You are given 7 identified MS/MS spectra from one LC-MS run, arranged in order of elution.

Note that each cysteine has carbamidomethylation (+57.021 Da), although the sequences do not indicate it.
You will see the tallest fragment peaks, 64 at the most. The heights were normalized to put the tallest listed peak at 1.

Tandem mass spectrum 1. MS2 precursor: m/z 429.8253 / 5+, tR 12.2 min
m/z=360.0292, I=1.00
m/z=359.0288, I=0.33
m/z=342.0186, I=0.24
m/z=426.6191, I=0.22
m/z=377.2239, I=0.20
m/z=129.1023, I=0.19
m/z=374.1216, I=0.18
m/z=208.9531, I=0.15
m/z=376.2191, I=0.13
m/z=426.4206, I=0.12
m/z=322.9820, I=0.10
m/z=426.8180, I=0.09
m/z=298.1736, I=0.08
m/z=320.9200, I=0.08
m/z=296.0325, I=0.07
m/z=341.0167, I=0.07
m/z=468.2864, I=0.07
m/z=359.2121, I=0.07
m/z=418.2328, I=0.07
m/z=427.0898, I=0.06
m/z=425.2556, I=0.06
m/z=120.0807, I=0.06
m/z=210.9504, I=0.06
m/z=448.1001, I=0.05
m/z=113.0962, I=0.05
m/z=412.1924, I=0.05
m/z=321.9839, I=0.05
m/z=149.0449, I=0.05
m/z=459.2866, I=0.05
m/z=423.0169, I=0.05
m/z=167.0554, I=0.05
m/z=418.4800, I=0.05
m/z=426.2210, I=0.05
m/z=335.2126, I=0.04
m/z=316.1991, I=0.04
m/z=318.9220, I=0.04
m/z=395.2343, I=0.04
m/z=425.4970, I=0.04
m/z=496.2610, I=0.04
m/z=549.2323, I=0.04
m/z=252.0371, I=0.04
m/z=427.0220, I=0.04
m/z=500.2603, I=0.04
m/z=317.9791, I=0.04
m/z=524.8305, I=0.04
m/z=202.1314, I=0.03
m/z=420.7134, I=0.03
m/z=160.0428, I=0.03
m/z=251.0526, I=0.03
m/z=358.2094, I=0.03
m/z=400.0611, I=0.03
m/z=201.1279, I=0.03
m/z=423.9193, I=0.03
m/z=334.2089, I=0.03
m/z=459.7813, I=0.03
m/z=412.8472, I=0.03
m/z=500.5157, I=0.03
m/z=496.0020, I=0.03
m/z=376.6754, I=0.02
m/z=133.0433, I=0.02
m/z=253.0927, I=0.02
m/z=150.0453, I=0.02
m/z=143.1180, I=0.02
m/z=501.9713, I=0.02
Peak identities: y7^2 (468.2864) | y8^2 (524.8305) | b2 (253.0927) | b6^2 (376.6754) | b7^2 (412.1924) | b9^2 (549.2323) | y7-H2O^2 (459.2866) | precursor-H2O^5 (426.2210) | precursor-NH3^5 (426.4206) | imm(F) (120.0807) | imm(C(cam)) (133.0433) | precursor-NH3^5 iso1 (426.6191) | precursor-NH3^5 iso2 (426.8180) | precursor-NH3^5 iso3 (427.0220)
Best hit: DHQRQSACNLEKKQKKF
Assignment confidence: highly likely

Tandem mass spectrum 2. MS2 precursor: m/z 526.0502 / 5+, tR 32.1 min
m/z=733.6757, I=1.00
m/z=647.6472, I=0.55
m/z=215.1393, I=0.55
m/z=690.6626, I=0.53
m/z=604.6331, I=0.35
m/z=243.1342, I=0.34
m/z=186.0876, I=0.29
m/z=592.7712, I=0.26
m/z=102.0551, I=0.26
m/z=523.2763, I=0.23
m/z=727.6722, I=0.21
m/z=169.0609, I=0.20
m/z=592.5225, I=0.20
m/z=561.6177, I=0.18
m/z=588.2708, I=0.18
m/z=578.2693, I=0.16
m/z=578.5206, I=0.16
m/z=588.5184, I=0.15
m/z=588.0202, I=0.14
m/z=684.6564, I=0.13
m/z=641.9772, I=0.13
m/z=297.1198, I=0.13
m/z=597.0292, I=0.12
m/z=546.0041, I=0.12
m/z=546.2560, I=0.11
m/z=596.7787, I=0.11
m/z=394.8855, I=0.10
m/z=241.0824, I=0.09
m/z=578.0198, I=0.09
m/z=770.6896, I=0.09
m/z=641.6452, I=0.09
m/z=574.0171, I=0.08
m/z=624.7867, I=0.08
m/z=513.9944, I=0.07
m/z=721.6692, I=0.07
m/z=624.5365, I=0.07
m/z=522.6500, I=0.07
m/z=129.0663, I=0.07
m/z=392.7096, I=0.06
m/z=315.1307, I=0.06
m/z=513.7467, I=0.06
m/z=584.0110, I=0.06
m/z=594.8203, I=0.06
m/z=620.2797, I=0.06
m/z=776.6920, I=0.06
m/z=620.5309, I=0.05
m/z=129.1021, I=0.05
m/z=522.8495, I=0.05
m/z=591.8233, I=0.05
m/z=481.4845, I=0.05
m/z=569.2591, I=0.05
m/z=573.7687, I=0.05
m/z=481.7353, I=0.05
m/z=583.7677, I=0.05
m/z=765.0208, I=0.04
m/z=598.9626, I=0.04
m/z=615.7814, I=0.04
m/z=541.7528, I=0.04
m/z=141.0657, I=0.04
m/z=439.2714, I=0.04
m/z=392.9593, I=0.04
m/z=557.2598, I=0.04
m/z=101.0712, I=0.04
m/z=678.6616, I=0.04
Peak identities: y7^2 (439.2714) | y10^2 (591.8233) | y10^3 (394.8855) | y13^3 (523.2763) | y14^3 (561.6177) | y15^3 (604.6331) | y16^3 (647.6472) | y17^3 (690.6626) | y18^3 (733.6757) | b2 (243.1342) | b5 (557.2598) | a2 (215.1393) | precursor-NH3^5 (522.6500) | int. GQ (186.0876) | int. EGQ-H2O (297.1198) | int. EGQ (315.1307) | imm(Q) (101.0712) | imm(E) (102.0551) | precursor-NH3^5 iso1 (522.8495)
Best hit: LEGQEEEEDNRDSSMKLSFRAR
Assignment confidence: highly likely

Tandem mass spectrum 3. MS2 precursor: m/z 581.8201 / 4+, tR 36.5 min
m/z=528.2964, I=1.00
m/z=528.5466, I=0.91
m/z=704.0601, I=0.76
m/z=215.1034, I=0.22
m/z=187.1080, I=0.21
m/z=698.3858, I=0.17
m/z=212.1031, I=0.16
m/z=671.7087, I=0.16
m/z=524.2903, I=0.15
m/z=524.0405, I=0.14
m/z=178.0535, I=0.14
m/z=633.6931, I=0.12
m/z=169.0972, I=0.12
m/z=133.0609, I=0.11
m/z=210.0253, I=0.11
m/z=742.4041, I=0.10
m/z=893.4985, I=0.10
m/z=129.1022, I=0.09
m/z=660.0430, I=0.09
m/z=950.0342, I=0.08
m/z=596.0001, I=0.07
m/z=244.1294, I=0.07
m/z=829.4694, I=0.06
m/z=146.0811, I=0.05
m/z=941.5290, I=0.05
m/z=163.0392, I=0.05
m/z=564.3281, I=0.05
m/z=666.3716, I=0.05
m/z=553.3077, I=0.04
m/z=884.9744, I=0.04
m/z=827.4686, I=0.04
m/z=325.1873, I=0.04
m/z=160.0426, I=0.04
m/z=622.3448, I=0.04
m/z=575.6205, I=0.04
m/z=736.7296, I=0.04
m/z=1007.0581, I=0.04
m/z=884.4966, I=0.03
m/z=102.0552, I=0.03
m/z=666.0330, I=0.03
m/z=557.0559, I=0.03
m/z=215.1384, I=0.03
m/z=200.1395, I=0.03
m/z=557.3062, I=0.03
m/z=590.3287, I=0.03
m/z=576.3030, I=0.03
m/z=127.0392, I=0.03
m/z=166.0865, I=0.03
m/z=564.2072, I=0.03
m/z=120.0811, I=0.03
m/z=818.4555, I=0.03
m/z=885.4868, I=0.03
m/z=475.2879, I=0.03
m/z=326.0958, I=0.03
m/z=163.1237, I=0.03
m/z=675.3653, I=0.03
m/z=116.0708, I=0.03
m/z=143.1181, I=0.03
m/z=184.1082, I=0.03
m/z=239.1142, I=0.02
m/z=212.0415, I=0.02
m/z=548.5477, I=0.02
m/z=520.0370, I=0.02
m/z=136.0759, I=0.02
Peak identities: y1 (133.0609) | y4 (475.2879) | y11^2 (666.3716) | y14^2 (829.4694) | y14^3 (553.3077) | y15^2 (893.4985) | y15^3 (596.0001) | y16^2 (950.0342) | y16^3 (633.6931) | y17^2 (1007.0581) | y17^3 (671.7087) | y18^3 (704.0601) | y18^4 (528.2964) | y19^3 (742.4041) | y19^4 (557.0559) | b2 (215.1034) | y7-H2O (827.4686) | y15-H2O^2 (884.4966) | y15-NH3^2 (884.9744) | y16-NH3^2 (941.5290) | a2 (187.1080) | int. PNI (325.1873) | imm(E) (102.0552) | y18^4 iso1 (528.5466) | y19^4 iso1 (557.3062)
Best hit: VDPNIQAVRTQEKEQIKTLN
Assignment confidence: highly likely

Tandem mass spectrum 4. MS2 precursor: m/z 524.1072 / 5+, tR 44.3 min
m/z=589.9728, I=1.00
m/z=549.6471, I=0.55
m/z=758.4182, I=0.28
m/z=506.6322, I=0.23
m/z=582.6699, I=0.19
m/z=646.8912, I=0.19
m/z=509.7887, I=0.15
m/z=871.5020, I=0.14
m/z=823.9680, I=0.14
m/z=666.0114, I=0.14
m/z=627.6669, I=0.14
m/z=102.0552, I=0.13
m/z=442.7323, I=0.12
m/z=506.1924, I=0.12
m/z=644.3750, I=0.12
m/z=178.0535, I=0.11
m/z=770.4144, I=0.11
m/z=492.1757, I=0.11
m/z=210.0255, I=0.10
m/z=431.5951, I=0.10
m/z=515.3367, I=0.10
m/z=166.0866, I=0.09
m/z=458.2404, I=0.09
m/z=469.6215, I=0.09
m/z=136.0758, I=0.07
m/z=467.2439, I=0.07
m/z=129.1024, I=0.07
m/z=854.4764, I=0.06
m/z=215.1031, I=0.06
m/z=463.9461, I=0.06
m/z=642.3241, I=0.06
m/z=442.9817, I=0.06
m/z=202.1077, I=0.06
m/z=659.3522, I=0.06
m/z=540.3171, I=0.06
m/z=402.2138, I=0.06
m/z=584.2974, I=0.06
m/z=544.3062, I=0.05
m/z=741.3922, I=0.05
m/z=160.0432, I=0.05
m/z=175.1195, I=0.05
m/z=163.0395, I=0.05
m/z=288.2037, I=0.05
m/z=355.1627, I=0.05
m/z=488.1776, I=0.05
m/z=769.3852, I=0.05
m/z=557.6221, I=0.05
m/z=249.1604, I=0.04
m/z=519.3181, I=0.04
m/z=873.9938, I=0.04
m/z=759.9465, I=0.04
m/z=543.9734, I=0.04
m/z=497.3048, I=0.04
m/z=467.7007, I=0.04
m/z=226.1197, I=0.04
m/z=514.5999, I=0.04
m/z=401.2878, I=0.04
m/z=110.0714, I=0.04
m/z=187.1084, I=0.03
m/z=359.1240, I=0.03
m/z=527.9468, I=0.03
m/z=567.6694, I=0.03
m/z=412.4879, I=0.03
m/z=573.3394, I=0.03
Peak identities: y1 (175.1195) | y2 (288.2037) | y3 (401.2878) | y4 (515.3367) | y5 (644.3750) | y6 (758.4182) | y7 (871.5020) | b4 (519.3181) | b11^2 (646.8912) | b11^3 (431.5951) | b12^3 (463.9461) | b13^3 (506.6322) | b14^2 (823.9680) | b14^3 (549.6471) | b15^3 (582.6699) | y6-NH3 (741.3922) | y7-NH3 (854.4764) | int. PQE (355.1627) | imm(E) (102.0552) | imm(H) (110.0714)
Best hit: RPKHPIKHQGLPQEVLNENLLR
Assignment confidence: highly likely

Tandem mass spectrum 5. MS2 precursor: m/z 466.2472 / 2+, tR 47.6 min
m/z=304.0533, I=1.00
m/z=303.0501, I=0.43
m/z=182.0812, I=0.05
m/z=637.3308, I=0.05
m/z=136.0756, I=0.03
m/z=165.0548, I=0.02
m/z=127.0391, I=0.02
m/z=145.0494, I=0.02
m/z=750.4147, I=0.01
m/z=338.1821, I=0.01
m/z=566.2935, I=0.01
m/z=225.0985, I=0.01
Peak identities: y1 (182.0812) | b2 (225.0985) | b3 (338.1821) | b5 (566.2935) | b6 (637.3308) | b7 (750.4147) | imm(Y) (136.0756)
Best hit: SHLVEALY
Assignment confidence: highly likely

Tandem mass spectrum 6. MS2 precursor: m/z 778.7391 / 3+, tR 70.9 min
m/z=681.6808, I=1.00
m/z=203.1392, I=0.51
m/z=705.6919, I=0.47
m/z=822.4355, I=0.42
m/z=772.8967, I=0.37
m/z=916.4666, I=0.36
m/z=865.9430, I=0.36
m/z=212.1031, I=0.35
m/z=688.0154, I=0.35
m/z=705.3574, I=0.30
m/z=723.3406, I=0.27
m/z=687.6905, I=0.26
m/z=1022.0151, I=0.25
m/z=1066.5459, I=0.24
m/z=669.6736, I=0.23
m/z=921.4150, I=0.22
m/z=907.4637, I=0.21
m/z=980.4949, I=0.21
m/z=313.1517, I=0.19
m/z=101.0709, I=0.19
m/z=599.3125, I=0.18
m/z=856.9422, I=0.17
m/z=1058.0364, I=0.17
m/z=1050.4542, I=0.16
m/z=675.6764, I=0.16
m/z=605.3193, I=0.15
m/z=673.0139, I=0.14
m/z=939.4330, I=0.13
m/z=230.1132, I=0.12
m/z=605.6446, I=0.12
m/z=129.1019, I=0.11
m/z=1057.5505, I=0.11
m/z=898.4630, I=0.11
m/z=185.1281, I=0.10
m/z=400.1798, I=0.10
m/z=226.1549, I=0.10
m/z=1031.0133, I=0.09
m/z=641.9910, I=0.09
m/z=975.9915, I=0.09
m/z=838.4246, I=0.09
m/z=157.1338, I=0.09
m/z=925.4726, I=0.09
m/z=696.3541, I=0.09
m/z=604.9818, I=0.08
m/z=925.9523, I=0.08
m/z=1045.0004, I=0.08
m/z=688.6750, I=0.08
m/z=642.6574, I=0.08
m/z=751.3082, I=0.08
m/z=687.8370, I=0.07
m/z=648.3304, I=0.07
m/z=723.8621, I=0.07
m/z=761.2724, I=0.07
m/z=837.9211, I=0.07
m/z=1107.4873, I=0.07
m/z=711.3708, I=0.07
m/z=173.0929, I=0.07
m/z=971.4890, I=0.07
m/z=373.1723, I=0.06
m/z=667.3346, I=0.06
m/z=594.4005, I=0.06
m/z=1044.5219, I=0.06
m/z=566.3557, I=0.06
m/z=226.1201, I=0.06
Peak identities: y2 (203.1392) | b3 (373.1723) | b6 (751.3082) | b8 (921.4150) | b9 (1050.4542) | b10 (1107.4873) | b14^2 (772.8967) | b15^2 (822.4355) | b16^2 (865.9430) | b17^2 (916.4666) | b18^2 (980.4949) | b19^2 (1031.0133) | b20^2 (1066.5459) | y2-H2O (185.1281) | b2-H2O (226.1201) | b16-H2O^2 (856.9422) | b17-H2O^2 (907.4637) | b18-H2O^2 (971.4890) | b19-H2O^2 (1022.0151) | b20-NH3^2 (1058.0364) | imm(Q) (101.0709)
Best hit: DKEACFAVEGPKLVVSTQTALA
Assignment confidence: almost certain

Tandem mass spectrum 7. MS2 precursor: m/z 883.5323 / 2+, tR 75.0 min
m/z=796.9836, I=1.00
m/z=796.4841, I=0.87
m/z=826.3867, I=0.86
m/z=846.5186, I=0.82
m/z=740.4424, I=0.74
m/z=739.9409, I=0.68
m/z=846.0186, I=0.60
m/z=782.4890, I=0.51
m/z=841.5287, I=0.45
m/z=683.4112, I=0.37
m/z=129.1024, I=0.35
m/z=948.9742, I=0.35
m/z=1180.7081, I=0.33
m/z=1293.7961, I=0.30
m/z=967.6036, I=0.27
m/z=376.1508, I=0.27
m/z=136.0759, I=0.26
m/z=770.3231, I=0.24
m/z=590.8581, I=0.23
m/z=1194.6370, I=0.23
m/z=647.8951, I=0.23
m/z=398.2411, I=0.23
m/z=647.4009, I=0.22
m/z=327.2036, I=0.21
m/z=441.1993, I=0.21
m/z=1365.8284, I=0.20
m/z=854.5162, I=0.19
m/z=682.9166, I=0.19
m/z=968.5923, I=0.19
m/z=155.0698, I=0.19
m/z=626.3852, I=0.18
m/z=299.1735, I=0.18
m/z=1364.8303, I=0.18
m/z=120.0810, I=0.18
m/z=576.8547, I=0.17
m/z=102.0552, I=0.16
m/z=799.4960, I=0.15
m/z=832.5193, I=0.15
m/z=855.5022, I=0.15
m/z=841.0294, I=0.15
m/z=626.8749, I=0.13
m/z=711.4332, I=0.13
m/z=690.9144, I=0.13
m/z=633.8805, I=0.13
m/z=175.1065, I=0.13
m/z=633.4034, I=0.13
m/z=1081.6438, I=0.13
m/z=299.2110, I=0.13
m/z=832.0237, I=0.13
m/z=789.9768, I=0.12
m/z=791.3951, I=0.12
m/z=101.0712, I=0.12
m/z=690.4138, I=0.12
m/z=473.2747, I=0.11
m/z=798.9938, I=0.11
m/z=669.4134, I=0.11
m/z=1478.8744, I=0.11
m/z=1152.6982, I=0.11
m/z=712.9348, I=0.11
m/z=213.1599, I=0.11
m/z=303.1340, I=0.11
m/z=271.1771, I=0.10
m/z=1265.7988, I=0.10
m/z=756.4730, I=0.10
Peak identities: y2 (175.1065) | y6 (473.2747) | y15^2 (712.9348) | b7 (854.5162) | b8 (967.6036) | b10 (1081.6438) | b11 (1180.7081) | b11^2 (590.8581) | b12 (1293.7961) | b12^2 (647.4009) | b13 (1364.8303) | b13^2 (682.9166) | b14^2 (711.4332) | b15 (1478.8744) | b15^2 (739.9409) | b16^2 (796.4841) | b17^2 (846.0186) | y4-H2O (327.2036) | a12 (1265.7988) | int. IAGG (299.1735) | imm(E) (102.0552) | b15^2 iso1 (740.4424) | b16^2 iso1 (796.9836) | b17^2 iso1 (846.5186) | b13 iso1 (1365.8284)
Best hit: LLDRKEVLGGVIAGGLVG
Assignment confidence: almost certain

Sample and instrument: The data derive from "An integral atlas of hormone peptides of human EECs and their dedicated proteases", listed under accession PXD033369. The sample comes from Homo sapiens. Experimental condition: genotype: CPE knockout. The peptides were not produced by a protease digestion step. The measurements were made on Orbitrap Exploris 480.